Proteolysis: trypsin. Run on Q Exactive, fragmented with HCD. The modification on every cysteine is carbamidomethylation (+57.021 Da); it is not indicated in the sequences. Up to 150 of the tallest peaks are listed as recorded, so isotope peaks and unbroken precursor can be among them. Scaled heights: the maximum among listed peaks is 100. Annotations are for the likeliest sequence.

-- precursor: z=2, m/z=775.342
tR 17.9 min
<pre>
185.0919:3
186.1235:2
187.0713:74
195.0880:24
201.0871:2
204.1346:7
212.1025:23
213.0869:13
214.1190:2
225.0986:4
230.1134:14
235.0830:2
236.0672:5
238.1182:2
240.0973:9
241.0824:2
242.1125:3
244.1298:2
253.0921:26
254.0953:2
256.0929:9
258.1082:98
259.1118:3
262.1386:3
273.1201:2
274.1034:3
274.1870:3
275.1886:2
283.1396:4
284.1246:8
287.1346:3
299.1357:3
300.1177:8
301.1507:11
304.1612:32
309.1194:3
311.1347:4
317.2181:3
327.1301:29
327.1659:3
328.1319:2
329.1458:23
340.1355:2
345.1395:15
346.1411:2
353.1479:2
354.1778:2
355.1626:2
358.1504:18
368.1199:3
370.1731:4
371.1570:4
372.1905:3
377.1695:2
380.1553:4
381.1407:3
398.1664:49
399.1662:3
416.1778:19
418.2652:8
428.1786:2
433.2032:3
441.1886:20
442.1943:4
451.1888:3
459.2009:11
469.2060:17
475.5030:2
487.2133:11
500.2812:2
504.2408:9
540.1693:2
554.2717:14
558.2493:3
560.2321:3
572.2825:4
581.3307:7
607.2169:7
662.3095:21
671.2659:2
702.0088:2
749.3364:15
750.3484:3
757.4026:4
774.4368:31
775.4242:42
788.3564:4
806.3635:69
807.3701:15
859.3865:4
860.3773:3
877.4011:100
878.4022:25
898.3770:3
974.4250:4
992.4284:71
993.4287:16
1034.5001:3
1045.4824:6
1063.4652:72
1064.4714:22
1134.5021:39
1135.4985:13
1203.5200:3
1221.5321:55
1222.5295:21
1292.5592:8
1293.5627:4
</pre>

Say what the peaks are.
b2: 187.0713
int AE: 201.0871
int AAA: 214.1190
a3: 230.1134
b3-H2O: 240.0973
b3: 258.1082
b3 M+1: 259.1118
int AGSG: 273.1201
y2-NH3: 287.1346
a4: 301.1507
y2: 304.1612
b4-H2O: 311.1347
b4: 329.1458
int SAAD: 345.1395
int SAAD M+1: 346.1411
b5-H2O: 398.1664
b5-H2O M+1: 399.1662
b5: 416.1778
y3: 433.2032
b6-H2O: 469.2060
b6: 487.2133
y4: 504.2408
b7: 558.2493
y6: 662.3095
y7: 749.3364
y8-H2O: 788.3564
y8: 806.3635
y8 M+1: 807.3701
y9-H2O: 859.3865
y9-NH3: 860.3773
y9: 877.4011
y9 M+1: 878.4022
y10-H2O: 974.4250
y10: 992.4284
y10 M+1: 993.4287
y11: 1063.4652
y11 M+1: 1064.4714
y12: 1134.5021
y12 M+1: 1135.4985
y13-H2O: 1203.5200
y13: 1221.5321
y13 M+1: 1222.5295
y14: 1292.5592
y14 M+1: 1293.5627

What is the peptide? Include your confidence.
DAAASAADAGSGTAEER
Probability: 0.99

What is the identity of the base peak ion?
m/z 877.4011: y9, the last 9 residues (AGSGTAEER), charge 1+.